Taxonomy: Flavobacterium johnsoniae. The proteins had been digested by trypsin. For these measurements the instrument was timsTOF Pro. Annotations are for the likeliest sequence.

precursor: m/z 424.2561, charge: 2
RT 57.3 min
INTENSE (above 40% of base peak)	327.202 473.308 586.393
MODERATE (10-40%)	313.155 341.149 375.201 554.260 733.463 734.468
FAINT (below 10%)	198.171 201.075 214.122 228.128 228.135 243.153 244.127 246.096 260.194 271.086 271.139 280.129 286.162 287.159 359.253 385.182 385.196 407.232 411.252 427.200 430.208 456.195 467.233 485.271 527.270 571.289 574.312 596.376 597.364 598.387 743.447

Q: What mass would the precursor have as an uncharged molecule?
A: Subtract 1.00728 from the m/z and multiply the result by 2: 846.498 Da.

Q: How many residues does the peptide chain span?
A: 7 residues.

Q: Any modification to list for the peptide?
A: Nope.

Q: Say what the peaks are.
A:
y2 260.194
y4 473.308
y5 586.393
y6 733.463
b3 375.201
b5-17 571.289
internal-IN 228.135
internal-INV 327.202

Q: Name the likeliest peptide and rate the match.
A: NFINVLK (prob. 0.98)